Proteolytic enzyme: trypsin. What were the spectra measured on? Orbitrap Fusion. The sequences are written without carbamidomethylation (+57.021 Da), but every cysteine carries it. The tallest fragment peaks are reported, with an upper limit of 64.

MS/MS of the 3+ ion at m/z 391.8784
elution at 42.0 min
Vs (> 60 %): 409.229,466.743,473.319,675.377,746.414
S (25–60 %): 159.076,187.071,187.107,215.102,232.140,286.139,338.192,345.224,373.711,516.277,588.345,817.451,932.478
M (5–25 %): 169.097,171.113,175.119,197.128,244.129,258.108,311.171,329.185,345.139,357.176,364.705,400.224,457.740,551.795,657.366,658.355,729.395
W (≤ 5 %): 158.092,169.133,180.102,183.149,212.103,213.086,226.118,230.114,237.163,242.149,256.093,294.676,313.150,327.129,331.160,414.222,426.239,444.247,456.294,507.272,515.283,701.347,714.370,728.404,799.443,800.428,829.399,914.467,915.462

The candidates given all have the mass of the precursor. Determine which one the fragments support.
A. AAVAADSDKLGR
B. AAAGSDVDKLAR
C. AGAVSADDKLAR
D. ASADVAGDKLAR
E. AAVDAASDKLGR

Pick E, AAVDAASDKLGR. Matches among the b and y ions: 15 for A, 3 for B, 2 for C, 5 for D and 20 for E.

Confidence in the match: 0.99
Fragment matches: 175.12 y1; 232.14 y2; 345.22 y3; 473.32 y4; 237.16 y4²⁺; 588.35 y5; 294.68 y5²⁺; 675.38 y6; 338.19 y6²⁺; 746.41 y7; 373.71 y7²⁺; 817.45 y8; 409.23 y8²⁺; 932.48 y9; 466.74 y9²⁺; 516.28 y10²⁺; 551.80 y11²⁺; 242.15 b3; 357.18 b4; 829.40 b9; 158.09 y1-NH3; 456.29 y4-NH3; 657.37 y6-H2O; 658.36 y6-NH3; 329.19 y6-H2O²⁺; 728.40 y7-H2O; 729.40 y7-NH3; 364.71 y7-H2O²⁺; 799.44 y8-H2O; 800.43 y8-NH3; 400.22 y8-H2O²⁺; 914.47 y9-H2O; 457.74 y9-H2O²⁺; 507.27 y10-H2O²⁺; 159.08 internal-AS; 171.11 internal-AV; 187.07 internal-DA; 187.11 internal-VD-CO; 212.10 internal-AAS-H2O; 215.10 internal-VD; 230.11 internal-AAS; 244.13 internal-DK; 258.11 internal-DAA; 286.14 internal-AVD; 313.15 internal-SDK-H2O; 331.16 internal-SDK; 345.14 internal-DAAS; 444.25 internal-SDKL; 915.46 y9-H2O 13C